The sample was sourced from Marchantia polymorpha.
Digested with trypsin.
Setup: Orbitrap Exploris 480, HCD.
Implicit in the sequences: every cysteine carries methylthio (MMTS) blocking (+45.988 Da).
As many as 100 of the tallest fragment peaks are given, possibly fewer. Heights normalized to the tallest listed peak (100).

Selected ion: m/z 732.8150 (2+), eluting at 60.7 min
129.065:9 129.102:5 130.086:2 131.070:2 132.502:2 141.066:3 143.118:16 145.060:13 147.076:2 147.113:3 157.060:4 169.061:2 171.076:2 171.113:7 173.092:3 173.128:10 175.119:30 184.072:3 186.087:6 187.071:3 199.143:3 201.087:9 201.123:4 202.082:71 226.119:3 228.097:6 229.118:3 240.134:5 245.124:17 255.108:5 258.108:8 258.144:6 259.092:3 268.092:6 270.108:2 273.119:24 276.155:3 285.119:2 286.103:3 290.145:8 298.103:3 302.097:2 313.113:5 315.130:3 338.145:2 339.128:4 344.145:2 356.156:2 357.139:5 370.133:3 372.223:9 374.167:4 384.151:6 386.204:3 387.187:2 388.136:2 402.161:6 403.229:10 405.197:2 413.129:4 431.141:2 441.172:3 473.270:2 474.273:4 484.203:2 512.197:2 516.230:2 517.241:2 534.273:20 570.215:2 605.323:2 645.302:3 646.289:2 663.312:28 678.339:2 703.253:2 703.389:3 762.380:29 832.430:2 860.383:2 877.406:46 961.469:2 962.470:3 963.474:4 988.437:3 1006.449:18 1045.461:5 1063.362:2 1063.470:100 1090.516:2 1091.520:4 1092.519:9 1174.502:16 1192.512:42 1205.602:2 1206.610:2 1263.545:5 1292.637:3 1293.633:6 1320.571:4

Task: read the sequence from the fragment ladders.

The 2+ precursor ion, m/z 732.8150, has neutral mass 1463.615 Da.

For the y series, read from the C-terminus and start from water plus a proton (19.018):
y1 175.119: +156.101 = R
y2 290.145: +115.026 = D
y3 403.229: +113.084 = L/I
y4 534.273: +131.044 = M
y5 663.312: +129.039 = E
y6 762.380: +99.068 = V
y7 877.406: +115.026 = D
y8 1006.449: +129.043 = E
y9 1063.470: +57.021 = G
y10 1192.512: +129.042 = E
y11 1263.545: +71.033 = A
y12 1320.571: +57.026 = G
Whole peptide (MH+) minus the last y ion: 144.05 = a gap (could be G + S, in either order)

b series | from N-terminus | start H+ (1.007):
b2 145.060: +144.053 = a gap (could be G + S, in either order)
b3 202.082: +57.022 = G
b4 273.119: +71.037 = A
b5 402.161: +129.042 = E
b? 703.253: +301.092 = a gap (could be D + W, in either order)

Together the steps give [144.053 Da]GAEGEDVEMLDR, with each open stretch written as its mass. L stands for leucine or isoleucine, which have the same mass.

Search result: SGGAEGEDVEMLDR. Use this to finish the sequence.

The gap of 144.053 is SG, calculated 144.053.
Its calculated mass is 1463.620 Da, and the precursor gives 1463.615.

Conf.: 99%
Ions assigned:
175.12 → y1+
290.15 → y2+
403.23 → y3+
534.27 → y4+
663.31 → y5+
762.38 → y6+
877.41 → y7+
1006.45 → y8+
1063.47 → y9+
1192.51 → y10+
1263.55 → y11+
1320.57 → y12+
145.06 → b2+
202.08 → b3+
273.12 → b4+
402.16 → b5+
703.25 → b8+
386.20 → y3-NH3+
517.24 → y4-NH3+
645.30 → y5-H2O+
646.29 → y5-NH3+
860.38 → y7-NH3+
988.44 → y8-H2O+
1045.46 → y9-H2O+
1174.50 → y10-H2O+
184.07 → b3-H2O+
255.11 → b4-H2O+
384.15 → b5-H2O+
441.17 → b6-H2O+
570.22 → b7-H2O+
245.12 → a4+
374.17 → a5+
129.07 → int GA
169.06 → int EG-H2O
173.09 → int AE-CO
186.09 → int GGA
187.07 → int EG
201.09 → int AE
201.12 → int VE-CO
229.12 → int VE
258.11 → int GAE
302.10 → int GED
315.13 → int GGAE
344.15 → int EDV
431.14 → int EGED